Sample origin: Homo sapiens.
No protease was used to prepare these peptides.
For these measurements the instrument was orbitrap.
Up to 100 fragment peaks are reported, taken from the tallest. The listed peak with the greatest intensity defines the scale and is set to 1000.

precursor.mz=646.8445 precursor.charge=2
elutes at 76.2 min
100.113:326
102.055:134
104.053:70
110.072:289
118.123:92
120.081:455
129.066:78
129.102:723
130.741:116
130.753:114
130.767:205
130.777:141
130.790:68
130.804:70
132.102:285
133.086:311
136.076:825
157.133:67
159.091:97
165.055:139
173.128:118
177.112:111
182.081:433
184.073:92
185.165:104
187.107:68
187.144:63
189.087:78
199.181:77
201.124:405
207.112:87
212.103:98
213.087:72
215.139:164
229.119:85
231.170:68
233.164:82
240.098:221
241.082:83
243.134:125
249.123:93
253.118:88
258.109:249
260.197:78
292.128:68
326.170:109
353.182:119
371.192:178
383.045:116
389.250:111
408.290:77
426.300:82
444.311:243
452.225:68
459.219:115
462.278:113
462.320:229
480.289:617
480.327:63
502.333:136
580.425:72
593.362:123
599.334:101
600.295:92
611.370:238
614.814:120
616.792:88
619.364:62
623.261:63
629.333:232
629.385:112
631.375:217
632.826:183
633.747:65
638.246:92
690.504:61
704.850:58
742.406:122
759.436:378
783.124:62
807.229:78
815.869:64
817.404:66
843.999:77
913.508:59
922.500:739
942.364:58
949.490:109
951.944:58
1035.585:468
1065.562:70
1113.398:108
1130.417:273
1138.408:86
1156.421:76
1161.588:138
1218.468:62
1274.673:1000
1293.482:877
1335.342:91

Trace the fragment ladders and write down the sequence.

The precursor has m/z 646.8445 and charge 2+, which gives a neutral mass of 1291.674 Da.

y ions in order from the C-terminus, measured from water plus a proton (19.018):
y1 132.102: +113.084 = L/I
y3 389.250: +257.148 = a gap that could be E + K, or R + T
y4 502.333: +113.083 = L/I
y5 631.375: +129.042 = E
y6 759.436: +128.061 = Q
y7 922.500: +163.064 = Y
y8 1035.585: +113.085 = L/I
MH+ exceeds the last y ion by 257.10, corresponding to a gap that could be A + W, or E + Q

The b ions, taken from the N-terminus, build up from a proton (1.007):
b2 258.109: +257.102 = a gap that could be A + W, or E + Q
b3 371.192: +113.083 = L/I
b? 1161.588: +790.396 = a gap of unknown composition
Whole peptide (MH+, less water) minus the last b ion: 113.08 = L/I

Sequence with mass gaps: [gap 257.102]LYQEL[gap 257.148]L. L = Leu or Ile.

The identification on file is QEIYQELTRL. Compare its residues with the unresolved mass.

257.102 = QE (calculated 257.101)
257.148 = TR (calculated 257.149)
Its calculated mass is 1291.677 Da, and the precursor gives 1291.674.

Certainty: 99%
Ion assignments:
136.076,imm(Y)
922.500,y7
1035.585,y8
759.436,y6
132.102,y1
258.109,b2
240.098,b2-H2O
631.375,y5
371.192,b3
1161.588,b9
502.333,y4
102.055,imm(E)
742.406,y6-NH3
353.182,b3-H2O
389.250,y3
241.082,b2-NH3